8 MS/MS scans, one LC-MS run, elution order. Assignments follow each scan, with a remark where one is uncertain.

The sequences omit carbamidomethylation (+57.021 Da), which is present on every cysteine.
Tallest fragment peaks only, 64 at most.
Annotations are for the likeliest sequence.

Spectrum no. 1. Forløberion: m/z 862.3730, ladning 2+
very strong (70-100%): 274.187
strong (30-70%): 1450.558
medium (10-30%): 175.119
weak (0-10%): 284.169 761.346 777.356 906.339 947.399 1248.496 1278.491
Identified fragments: {"y1": 175.119, "y2": 274.187, "y13++": 761.346, "y7": 777.356, "b13": 1450.558}
First choice: SDVQDMRDMAEGDVR
Probability correct: 90%
Also possible: none found
Modified residues: none | Formula: C66H110N22O28S2 | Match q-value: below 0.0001 | Neutral mass: 1722.731 Da | Order taken from the database: S1-D2, V3-D8, M9-D13

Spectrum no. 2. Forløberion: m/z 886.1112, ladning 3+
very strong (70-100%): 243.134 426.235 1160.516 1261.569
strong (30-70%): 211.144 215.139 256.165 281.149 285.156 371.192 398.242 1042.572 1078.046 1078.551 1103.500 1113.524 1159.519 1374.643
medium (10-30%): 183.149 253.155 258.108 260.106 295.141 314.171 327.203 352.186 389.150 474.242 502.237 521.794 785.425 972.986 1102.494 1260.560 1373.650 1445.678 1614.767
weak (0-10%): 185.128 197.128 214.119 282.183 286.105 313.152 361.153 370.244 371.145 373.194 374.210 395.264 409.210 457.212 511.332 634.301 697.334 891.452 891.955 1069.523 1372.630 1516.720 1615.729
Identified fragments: {"a2": 215.139, "b2": 243.134, "EAG internal": 258.108, "AGM internal": 260.106, "PSQ-H2O internal": 295.141, "PSQ internal": 313.152, "b3": 314.171, "b4": 371.192, "PLY internal": 374.210, "EAGM internal": 389.150, "a5": 474.242, "b5": 502.237, "y10++": 521.794, "PLYGHE internal": 697.334, "y8": 785.425, "y17++": 891.452, "y17++ 13C": 891.955, "y18++": 972.986, "y10": 1042.572, "b10": 1069.523, "y20++": 1078.046, "y20++ 13C": 1078.551, "b15": 1614.767}
First choice: LEAGMPLYGHELSTDTRPSQAGLGR
Probability correct: 90%
Also possible: none found
Modified residues: none | Formula: C113H182N34O38S | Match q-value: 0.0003 | Neutral mass: 2655.312 Da | Order taken from the database: L1-E2, P6-L7, G9-H10, E11-D15, T16-R17, P18-R25
Probable second peptide in the scan: AAIAALTGPQNEAEQMR/2 at m/z 885.94, with b3 256.165, b4 327.203, b5 398.242, y5 634.301, y9 1102.494, y10 1159.519, y11 1260.560, y12 1373.650

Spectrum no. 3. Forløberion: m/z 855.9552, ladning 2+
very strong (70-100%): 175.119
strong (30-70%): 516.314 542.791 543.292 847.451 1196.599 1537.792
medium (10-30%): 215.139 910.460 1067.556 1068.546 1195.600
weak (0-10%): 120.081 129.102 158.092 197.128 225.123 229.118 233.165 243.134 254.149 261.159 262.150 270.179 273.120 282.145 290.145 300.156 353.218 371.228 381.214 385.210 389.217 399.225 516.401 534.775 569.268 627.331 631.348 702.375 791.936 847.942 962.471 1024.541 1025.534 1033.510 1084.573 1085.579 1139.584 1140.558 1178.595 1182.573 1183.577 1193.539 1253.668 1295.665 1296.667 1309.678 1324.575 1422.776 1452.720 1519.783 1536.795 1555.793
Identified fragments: {"y1-NH3": 158.092, "y1": 175.119, "a2": 215.139, "b2-H2O": 225.123, "LD internal": 229.118, "b2": 243.134, "IGV internal": 270.179, "y2-NH3": 273.120, "b3-H2O": 282.145, "y2": 290.145, "b3": 300.156, "a4": 371.228, "b4-H2O": 381.214, "GVLD internal": 385.210, "b4": 399.225, "y4": 516.314, "y9++": 542.791, "PERAD internal": 569.268, "b6": 627.331, "y5": 631.348, "y6": 702.375, "precursor-NH3++": 847.451, "y9-NH3": 1067.556, "y9": 1084.573, "y10-NH3": 1182.573, "b11": 1195.600, "y11-NH3": 1295.665, "b14-NH3": 1519.783, "b14": 1536.795}
First choice: EIGVLDPERADLIDR
Probability correct: 99%
Also possible: none found
Modified residues: none | Formula: C73H123N21O26 | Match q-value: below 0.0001 | Neutral mass: 1709.896 Da | Order taken from the database: E1-I2, L5-D6, P7-R9

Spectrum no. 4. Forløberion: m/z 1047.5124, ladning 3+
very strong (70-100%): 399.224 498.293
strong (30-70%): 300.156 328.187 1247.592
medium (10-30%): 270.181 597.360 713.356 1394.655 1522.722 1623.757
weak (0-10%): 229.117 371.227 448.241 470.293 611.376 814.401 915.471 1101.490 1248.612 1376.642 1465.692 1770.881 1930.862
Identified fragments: {"VE internal": 229.117, "AVV internal": 270.181, "VEA internal": 300.156, "b3": 328.187, "a4": 371.227, "b4": 399.224, "y4": 448.241, "a5": 470.293, "b5": 498.293, "b6": 597.360, "y6": 713.356, "y7": 814.401, "y8": 915.471, "y11": 1247.592, "y12-H2O": 1376.642, "y12": 1394.655, "y13": 1465.692, "y14": 1522.722, "y15": 1623.757, "y17": 1930.862}
First choice: VVEAVVLNSGGANCFTGAFGFQTTHQTAEK
Probability correct: 90%
Also possible: none found
Modified residues: only the fixed ones | Formula: C137H210N38O45S | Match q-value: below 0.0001 | Neutral mass: 3139.515 Da | Order taken from the database: V1-E3, L7-N13, C14-F15, G20-Q22, H25-Q26, T27-K30

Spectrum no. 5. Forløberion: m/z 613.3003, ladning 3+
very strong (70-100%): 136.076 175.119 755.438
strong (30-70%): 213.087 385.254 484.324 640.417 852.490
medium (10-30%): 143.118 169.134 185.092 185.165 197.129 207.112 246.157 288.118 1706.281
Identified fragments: {"Y immonium": 136.076, "VP-CO internal": 169.134, "y1": 175.119, "PD-CO internal": 185.092, "VP internal": 197.129, "PD internal": 213.087, "TDA internal": 288.118, "y3": 385.254, "y4": 484.324, "y6": 640.417, "y7": 755.438, "y8": 852.490}
First choice: MTDAAYADFPDGVVPLR
Probability correct: 90%
Also possible: none found
Modified residues: none | Formula: C82H124N20O26S | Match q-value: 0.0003 | Neutral mass: 1836.879 Da | Order taken from the database: M1-F9, G12-V13, P15-L16

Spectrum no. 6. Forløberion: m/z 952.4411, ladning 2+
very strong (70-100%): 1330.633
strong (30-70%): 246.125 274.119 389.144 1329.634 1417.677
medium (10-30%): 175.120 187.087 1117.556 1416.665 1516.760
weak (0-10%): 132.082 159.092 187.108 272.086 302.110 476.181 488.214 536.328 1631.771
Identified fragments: {"W immonium": 159.092, "y1": 175.120, "VS internal": 187.108, "a2": 246.125, "b2": 274.119, "b3": 389.144, "b4": 488.214, "y9": 1117.556, "y11": 1329.634, "y12": 1416.665}
First choice: SWDVSPDSTEYTFTLR
Probability correct: 90%
Also possible: none found
Modified residues: none | Formula: C85H122N20O30 | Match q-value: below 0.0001 | Neutral mass: 1902.868 Da | Order taken from the database: S1-W2, P6-D7, S8-L15

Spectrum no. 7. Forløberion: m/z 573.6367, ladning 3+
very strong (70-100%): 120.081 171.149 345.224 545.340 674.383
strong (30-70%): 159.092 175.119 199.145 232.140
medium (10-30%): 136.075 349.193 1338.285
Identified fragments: {"F immonium": 120.081, "a2": 171.149, "y1": 175.119, "b2": 199.145, "y2": 232.140, "y3": 345.224, "y5": 545.340, "y6": 674.383}
First choice: VVEAFGDDVLETVIGR
Probability correct: 90%
Also possible: none found
Modified residues: none | Formula: C76H123N19O26 | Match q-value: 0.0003 | Neutral mass: 1717.888 Da | Order taken from the database: E3-L10, T12-V13

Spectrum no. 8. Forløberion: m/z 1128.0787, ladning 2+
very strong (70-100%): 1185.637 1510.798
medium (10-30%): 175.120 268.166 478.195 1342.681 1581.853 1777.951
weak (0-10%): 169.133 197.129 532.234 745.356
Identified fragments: {"PV-CO internal": 169.133, "y1": 175.120, "PV internal": 197.129, "APV internal": 268.166, "b5": 478.195, "b8": 745.356, "y11": 1185.637, "y14": 1510.798, "y15": 1581.853, "y17": 1777.951}
First choice: FGSDAPVAPLDPWQAISAAVSR
Probability correct: 60%
Also possible: something else, 40%
Neutral mass: 2254.143 Da

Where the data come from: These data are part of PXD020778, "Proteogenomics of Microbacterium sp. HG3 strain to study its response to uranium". The sample is from Microbacterium sp. Conditions of this sample: strain: HG3. Protein digestion was performed with trypsin. The instrument used was Q Exactive HF.